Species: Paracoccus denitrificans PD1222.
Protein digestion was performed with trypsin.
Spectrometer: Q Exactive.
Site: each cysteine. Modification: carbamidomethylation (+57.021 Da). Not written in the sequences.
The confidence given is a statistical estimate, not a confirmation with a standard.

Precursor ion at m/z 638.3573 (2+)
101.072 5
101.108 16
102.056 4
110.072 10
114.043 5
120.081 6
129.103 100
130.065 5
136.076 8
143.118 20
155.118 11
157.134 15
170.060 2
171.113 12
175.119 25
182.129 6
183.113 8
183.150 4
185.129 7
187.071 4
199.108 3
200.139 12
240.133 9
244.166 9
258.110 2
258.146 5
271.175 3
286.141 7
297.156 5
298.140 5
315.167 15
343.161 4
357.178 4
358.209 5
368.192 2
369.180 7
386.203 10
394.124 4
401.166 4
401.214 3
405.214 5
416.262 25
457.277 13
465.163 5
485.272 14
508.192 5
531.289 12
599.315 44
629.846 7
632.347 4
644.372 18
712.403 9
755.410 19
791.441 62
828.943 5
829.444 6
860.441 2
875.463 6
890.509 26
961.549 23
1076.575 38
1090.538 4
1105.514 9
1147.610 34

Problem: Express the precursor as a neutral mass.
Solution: From (m/z − 1.00728) × 2 we get 1274.700 Da.

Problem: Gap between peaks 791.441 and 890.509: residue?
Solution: The separation is 99.068, consistent with valine (V) at residue mass 99.068.

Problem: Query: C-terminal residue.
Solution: Arginine, i.e. R.

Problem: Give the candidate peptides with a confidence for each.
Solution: KADAVFIDQIR, 99%

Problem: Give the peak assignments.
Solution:
y_6 791.441
y_9 1076.575
y_10 1147.610
y_7 890.509
y_3 416.262
y_1 175.119
y_8 961.549
y_5 644.372
a_1 101.108
b_3 315.167
b_5 485.272
a_5 457.277
b_2 200.139
y_4 531.289
b_4 386.203
b_2-NH3 183.113
precursor-NH3^2+ 629.846
b_4-NH3 369.180
b_2-H2O 182.129
Imm-F 120.081
a_4 358.209
b_3-H2O 297.156
b_3-NH3 298.140
Imm-Q 101.072
int. IDQ 357.178
int. AD 187.071
b_6 632.347
y_2-NH3 271.175
int. ADA 258.110
b_4-H2O 368.192
Apparently also in the isolation window: AVDDYIPTPER (2+, m/z 638.32): b_2 171.113, b_3 286.141, b_4 401.166, y_3 401.214, y_5 599.315, y_6 712.403, y_7 875.463, y_9 1105.514